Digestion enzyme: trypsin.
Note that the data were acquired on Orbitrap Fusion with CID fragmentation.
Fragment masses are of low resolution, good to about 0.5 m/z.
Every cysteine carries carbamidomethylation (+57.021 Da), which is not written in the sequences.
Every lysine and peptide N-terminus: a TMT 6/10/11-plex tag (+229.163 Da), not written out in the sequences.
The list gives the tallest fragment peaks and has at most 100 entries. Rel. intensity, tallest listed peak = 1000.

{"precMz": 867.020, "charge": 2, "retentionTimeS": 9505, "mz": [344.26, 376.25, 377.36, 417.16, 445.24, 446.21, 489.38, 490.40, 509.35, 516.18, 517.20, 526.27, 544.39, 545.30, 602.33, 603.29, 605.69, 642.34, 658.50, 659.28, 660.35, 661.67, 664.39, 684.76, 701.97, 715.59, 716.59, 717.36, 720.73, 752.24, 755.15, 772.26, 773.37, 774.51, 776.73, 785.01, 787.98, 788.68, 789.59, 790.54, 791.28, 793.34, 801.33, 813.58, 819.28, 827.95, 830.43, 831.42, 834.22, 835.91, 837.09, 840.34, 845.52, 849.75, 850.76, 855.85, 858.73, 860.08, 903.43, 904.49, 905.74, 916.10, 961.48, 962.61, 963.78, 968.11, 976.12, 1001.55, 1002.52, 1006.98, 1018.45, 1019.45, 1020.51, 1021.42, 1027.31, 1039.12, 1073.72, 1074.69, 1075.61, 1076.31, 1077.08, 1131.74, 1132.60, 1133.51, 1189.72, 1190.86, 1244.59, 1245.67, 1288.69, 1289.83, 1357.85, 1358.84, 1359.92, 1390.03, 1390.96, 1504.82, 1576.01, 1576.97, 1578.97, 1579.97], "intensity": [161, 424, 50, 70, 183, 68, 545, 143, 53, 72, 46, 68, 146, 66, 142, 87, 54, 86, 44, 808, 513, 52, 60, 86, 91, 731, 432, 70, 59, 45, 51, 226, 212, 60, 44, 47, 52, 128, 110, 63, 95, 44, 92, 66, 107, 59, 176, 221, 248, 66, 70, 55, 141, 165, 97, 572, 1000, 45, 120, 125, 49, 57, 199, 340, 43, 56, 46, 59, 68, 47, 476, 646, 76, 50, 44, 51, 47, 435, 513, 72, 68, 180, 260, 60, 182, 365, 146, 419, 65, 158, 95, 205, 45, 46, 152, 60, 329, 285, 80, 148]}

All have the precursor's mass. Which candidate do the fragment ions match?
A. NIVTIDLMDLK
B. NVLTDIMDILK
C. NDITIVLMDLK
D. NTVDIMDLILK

The answer is NTVDIMDLILK, option D.

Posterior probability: 99%
What each peak is:
344.26 → b1
376.25 → y1
377.36 → y1 isotope
417.16 → a2
445.24 → b2
446.21 → b2 isotope
489.38 → y2
490.40 → y2 isotope
526.27 → b3-H2O
544.39 → b3
545.30 → b3 isotope
602.33 → y3
642.34 → b4-NH3
659.28 → b4
715.59 → y4
716.59 → y4 isotope
813.58 → y5-NH3
830.43 → y5
903.43 → b6
961.48 → y6
1001.55 → b7-NH3
1018.45 → b7
1074.69 → y7
1189.72 → y8
1244.59 → b9
1288.69 → y9
1357.85 → b10